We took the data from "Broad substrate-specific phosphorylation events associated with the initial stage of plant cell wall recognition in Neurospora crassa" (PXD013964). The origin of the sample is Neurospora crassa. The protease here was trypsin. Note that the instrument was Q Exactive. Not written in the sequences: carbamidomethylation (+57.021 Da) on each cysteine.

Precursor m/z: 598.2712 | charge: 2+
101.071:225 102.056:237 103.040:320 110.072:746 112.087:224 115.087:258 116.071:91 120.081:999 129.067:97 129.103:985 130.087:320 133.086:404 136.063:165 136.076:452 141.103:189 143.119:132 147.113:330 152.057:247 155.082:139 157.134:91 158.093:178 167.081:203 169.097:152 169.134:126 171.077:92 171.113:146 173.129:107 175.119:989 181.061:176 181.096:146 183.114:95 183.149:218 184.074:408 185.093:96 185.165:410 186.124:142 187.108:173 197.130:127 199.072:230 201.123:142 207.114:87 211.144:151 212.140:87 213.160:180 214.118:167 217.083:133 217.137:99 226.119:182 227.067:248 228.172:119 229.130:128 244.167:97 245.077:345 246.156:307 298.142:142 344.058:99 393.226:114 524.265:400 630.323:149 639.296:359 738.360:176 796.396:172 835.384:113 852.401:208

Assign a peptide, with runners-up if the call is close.
EDVNVDMFAR
Match probability: 90%
Also possible: -

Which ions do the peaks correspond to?
a1 102.056, immonium R-NH3 112.087, immonium F 120.081, y1-NH3 158.093, y1 175.119, a2 217.083, b2-H2O 227.067, y2-NH3 229.130, b2 245.077, y2 246.156, y3 393.226, y4 524.265, y5 639.296, y6 738.360, y7-NH3 835.384, y7 852.401

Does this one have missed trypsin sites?
No.

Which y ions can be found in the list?
y1, y2, y3, y4, y5, y6 and y7.

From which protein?
Eukaryotic translation initiation factor 3 subunit K (NCU09707, Q7S2R9), residues 218 to 227.

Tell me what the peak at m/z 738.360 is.
The peak at m/z 738.360 is the ion y6, which here means the last 6 residues (VDMFAR), charge 1+.